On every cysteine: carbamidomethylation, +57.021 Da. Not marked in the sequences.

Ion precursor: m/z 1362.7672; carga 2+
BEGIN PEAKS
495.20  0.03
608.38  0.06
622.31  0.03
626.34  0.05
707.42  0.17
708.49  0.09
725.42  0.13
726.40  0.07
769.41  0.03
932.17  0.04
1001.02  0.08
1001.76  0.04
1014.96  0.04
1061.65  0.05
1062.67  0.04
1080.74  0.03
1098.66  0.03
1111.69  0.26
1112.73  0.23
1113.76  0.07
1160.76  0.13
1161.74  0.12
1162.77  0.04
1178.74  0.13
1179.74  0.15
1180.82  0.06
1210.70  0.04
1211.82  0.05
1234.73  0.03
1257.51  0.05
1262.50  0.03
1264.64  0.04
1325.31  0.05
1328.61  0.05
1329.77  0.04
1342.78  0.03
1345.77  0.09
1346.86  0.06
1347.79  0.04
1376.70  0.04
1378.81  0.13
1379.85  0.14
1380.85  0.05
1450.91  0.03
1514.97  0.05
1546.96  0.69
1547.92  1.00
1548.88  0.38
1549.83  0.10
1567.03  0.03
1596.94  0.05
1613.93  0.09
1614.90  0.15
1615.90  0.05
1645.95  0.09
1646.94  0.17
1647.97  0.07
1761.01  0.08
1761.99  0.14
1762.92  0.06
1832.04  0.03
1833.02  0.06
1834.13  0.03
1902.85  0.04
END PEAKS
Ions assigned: 1111.69 = y(12); 1210.70 = y(13); 1378.81 = y(15); 1546.96 = y(17); 1645.95 = y(18); 1761.01 = y(19); 1832.04 = y(20); 626.34 = b(7); 1178.74 = b(13); 1346.86 = b(15); 1514.97 = b(17); 1613.93 = b(18); 1264.64 = y(14)-NH3; 495.20 = b(6)-H2O; 608.38 = b(7)-H2O; 707.42 = b(8)-H2O; 1061.65 = b(12)-H2O; 1160.76 = b(13)-H2O; 1596.94 = b(18)-NH3; 725.42 = b(8) or y(16)^2; 708.49 = b(8)-H2O M+1; 1112.73 = y(12) M+1; 1347.79 = b(15) M+1
Match: LVAAGTLVPAADVPAPAVPQDLAAAVAAGK
Confidence: 0.90
Modified residues: none
Chemical formula: C123H206N32O37
Calculated monoisotopic mass: 2723.5222 Da
Explained intensity: 41%
Backbone bonds with an ion: 8 of 29
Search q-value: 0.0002
Species: Chlamydomonas reinhardtii
Precursor neutral mass: 2723.520 Da
Residues whose order the peaks leave open: L1-L7, V8-A10, P14-A15, P16-A17, P19-K30

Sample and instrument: In terms of species, the sample is from Chlamydomonas reinhardtii. Proteins were subjected to digestion with trypsin. The experiment used CID for fragmentation. MS2 resolution: low (0.5 m/z tolerance).